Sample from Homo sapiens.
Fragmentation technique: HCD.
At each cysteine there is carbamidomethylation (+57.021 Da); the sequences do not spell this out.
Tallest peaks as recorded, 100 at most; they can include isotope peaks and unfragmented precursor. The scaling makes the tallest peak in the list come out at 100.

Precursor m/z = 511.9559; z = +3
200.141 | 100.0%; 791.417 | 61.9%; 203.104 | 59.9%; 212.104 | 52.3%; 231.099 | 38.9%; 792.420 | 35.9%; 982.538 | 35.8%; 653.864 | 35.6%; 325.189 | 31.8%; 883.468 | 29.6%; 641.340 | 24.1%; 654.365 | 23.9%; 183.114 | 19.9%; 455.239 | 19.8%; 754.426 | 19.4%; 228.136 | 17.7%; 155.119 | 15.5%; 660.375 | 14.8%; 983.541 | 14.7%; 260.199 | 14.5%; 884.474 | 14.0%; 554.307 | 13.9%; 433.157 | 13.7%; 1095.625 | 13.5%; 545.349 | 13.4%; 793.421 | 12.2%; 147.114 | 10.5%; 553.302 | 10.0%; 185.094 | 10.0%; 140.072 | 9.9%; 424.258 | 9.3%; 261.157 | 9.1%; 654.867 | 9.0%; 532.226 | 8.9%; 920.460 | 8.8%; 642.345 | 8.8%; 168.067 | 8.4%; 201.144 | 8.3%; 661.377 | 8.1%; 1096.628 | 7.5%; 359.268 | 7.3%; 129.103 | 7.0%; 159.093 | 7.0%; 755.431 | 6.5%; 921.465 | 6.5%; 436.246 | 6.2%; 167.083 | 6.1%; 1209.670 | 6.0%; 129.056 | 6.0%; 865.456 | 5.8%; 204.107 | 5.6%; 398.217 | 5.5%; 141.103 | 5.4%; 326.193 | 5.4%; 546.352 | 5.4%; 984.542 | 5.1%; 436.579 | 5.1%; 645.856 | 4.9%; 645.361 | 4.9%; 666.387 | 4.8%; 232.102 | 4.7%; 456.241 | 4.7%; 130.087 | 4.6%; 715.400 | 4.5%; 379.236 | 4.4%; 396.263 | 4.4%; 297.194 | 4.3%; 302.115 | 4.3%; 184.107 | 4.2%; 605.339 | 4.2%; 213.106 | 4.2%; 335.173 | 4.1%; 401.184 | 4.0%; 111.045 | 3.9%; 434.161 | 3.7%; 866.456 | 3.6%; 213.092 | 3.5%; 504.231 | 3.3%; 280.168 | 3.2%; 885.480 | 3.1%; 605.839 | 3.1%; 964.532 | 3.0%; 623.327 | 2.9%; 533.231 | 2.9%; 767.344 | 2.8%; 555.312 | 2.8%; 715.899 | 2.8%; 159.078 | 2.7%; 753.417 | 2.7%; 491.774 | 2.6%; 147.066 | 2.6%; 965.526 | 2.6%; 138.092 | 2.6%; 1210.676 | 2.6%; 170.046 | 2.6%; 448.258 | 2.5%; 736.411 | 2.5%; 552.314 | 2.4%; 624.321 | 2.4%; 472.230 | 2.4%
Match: NLPNIVELSVGHNK
ID confidence: 99%
Modifications: none; Formula: C67H112N20O21; Cleavages seen: 12 of 13; From protein: Osteomodulin (OMD, Q99983); Organism: Homo sapiens; Precursor neutral mass: 1532.846 Da
Peak labels: 129.103 [y1-H2O] | 130.087 [y1-NH3] | 147.114 [y1] | 184.107 [PN-CO internal] | 200.141 [a2] | 201.144 [a2 iso1] | 212.104 [PN internal] | 213.106 [PN internal iso1] | 228.136 [b2] | 261.157 [y2] | 297.194 [a3] | 325.189 [b3] | 326.193 [b3 iso1] | 398.217 [y3] | 424.258 [PNIV internal] | 436.246 [y12^3] | 436.579 [y12^3 iso1] | 455.239 [y4] | 456.241 [y4 iso1] | 491.774 [y9^2] | 552.314 [b5] | 553.302 [PNIVE internal] | 554.307 [y5] | 555.312 [y5 iso1] | 605.339 [y11^2] | 605.839 [y11^2 iso1] | 623.327 [y6-H2O] | 641.340 [y6] | 642.345 [y6 iso1] | 653.864 [y12^2] | 654.365 [y12^2 iso1] | 654.867 [y12^2 iso2] | 666.387 [PNIVEL internal] | 736.411 [y7-H2O] | 754.426 [y7] | 755.431 [y7 iso1] | 865.456 [y8-H2O] | 866.456 [y8-H2O iso1] | 883.468 [y8] | 884.474 [y8 iso1] | 885.480 [y8 iso2] | 964.532 [y9-H2O] | 982.538 [y9] | 983.541 [y9 iso1] | 984.542 [y9 iso2] | 1095.625 [y10] | 1096.628 [y10 iso1] | 1209.670 [y11] | 1210.676 [y11 iso1]